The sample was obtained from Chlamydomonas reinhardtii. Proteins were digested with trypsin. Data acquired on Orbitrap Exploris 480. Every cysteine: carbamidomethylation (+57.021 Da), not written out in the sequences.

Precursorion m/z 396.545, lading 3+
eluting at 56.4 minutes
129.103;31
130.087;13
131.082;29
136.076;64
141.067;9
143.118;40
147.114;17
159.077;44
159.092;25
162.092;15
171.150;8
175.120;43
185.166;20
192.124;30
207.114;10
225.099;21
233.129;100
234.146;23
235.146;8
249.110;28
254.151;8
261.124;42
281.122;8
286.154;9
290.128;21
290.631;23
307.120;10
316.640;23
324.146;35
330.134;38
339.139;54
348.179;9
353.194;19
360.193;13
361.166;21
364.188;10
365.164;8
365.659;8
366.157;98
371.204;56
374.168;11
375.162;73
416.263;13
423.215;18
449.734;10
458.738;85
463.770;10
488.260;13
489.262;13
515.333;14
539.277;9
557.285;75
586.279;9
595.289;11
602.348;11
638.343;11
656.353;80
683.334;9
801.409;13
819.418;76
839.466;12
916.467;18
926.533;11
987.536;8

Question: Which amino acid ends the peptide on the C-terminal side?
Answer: K, that is, lysine.

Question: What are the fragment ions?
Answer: 129.10: y1-H2O | 130.09: y1-NH3 | 131.08: a2 | 136.08: immonium Y | 141.07: b2-H2O | 147.11: y1 | 159.08: b2 | 159.09: immonium W | 225.10: internal HS | 233.13: internal PY-CO | 234.15: y2 | 254.15: b3-H2O | 261.12: internal PY | 286.15: internal VW | 324.15: internal WH | 353.19: y3-H2O | 360.19: internal PYV | 371.20: y3 | 423.22: internal VWH | 449.73: y7-H2O++ | 458.74: y7++ | 539.28: y4-H2O | 557.29: y4 | 586.28: internal YVWH | 638.34: y5-H2O | 656.35: y5 | 683.33: internal PYVWH | 801.41: y6-H2O | 819.42: y6 | 916.47: y7

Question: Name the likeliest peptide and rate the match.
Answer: {"TGLPYVWHSK": "99%"}

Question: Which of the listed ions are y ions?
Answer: y1, y2, y3, y4, y5, y6 and y7.